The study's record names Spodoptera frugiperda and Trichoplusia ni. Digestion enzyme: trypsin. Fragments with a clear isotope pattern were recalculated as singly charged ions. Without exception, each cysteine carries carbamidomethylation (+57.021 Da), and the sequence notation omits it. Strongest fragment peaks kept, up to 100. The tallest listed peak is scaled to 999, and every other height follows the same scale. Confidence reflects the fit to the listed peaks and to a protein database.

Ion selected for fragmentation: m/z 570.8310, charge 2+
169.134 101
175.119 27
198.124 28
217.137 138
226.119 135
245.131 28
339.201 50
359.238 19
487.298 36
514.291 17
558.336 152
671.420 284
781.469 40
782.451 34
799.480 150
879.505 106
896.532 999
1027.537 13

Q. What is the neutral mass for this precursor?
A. Mass (neutral) 1139.647 Da, computed as (m/z − 1.00728) × 2.

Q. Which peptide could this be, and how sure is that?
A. IMPQLAQALR
How sure: high

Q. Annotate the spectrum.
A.
175.119 → y1
198.124 → internal PQ-CO
217.137 → a2
226.119 → internal PQ
245.131 → b2
339.201 → internal PQL
359.238 → y3
487.298 → y4
514.291 → y9^2+
558.336 → y5
671.420 → y6
782.451 → y7-NH3
799.480 → y7
879.505 → y8-NH3
896.532 → y8

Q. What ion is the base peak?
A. The ion at m/z 896.532 is y8, corresponding to the last 8 residues (PQLAQALR), charge 1+.

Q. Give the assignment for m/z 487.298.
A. The ion observed at m/z 487.298 is y4. It represents the last 4 residues (QALR), charge 1+.

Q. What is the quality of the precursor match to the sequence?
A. The m/z should be 570.8315 in theory, so the error is -0.9 ppm.

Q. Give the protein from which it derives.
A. Phosphatidylinositol 4-phosphate 3-kinase C2 domain-containing subunit alpha isoform X1 (LOC113507614, A0A7E5X1F8, Trichoplusia ni), residues 1062 to 1071.